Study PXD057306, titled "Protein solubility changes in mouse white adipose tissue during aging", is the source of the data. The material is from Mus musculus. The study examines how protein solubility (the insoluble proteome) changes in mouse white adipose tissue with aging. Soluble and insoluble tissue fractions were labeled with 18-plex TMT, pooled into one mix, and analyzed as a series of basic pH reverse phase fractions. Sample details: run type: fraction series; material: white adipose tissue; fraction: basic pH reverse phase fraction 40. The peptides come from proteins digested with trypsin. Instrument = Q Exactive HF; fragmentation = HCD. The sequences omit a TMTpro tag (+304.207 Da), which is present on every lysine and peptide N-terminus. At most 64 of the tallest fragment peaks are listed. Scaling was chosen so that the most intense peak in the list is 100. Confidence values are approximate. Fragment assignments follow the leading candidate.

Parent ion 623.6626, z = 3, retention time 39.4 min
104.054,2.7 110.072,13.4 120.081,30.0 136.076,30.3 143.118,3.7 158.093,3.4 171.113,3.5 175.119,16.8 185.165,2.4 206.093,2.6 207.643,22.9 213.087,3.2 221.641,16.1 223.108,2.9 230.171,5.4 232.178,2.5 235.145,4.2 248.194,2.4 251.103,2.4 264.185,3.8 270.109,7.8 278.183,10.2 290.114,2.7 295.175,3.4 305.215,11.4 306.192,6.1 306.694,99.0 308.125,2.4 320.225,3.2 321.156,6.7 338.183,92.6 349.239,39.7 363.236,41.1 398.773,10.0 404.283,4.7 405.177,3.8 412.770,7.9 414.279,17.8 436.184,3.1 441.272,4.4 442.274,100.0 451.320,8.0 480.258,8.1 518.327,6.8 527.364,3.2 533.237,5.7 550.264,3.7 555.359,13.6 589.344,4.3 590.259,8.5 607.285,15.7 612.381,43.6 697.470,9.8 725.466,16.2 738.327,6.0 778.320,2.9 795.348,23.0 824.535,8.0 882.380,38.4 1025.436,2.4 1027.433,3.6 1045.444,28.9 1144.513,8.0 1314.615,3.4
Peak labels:
m/z 104.054: M immonium
m/z 110.072: H immonium
m/z 136.076: Y immonium
m/z 143.118: int(IG-CO)
m/z 158.093: y1-NH3
m/z 171.113: int(IG)
m/z 175.119: y1
m/z 213.087: int(PD)
m/z 221.641: b1(2+)
m/z 223.108: int(YS-CO)
m/z 251.103: int(YS)
m/z 270.109: int(GPD)
m/z 278.183: b2(2+)
m/z 290.114: int(YSG-H2O)
m/z 305.215: whole tag
m/z 306.694: b3(2+)
m/z 308.125: int(YSG)
m/z 321.156: y2-NH3
m/z 338.183: y2
m/z 363.236: b4(2+)
m/z 412.770: b5(2+)
m/z 414.279: a1
m/z 436.184: y3-NH3
m/z 442.274: b1
m/z 527.364: a2
m/z 533.237: y4-NH3
m/z 550.264: y4
m/z 555.359: b2
m/z 590.259: y5-NH3
m/z 607.285: y5
m/z 612.381: b3
m/z 697.470: a4
m/z 725.466: b4
m/z 738.327: y6
m/z 778.320: y7-NH3
m/z 795.348: y7
m/z 824.535: b5
m/z 882.380: y8
m/z 1027.433: y9-H2O
m/z 1045.444: y9
m/z 1144.513: y10
m/z 1314.615: y12
Peptide call: HIGLVYSGMGPDYR (firm, 99%)
Mods: only the fixed ones; Chemical formula: C78[13C]7H130N20[15N]2O23S; Calculated mass: 1867.9575 Da; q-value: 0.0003; Source protein: Proteasome subunit alpha type-2 (Psma2, P49722); Residues: 71-84; Organism: Mus musculus; Observed mass: 1867.966 Da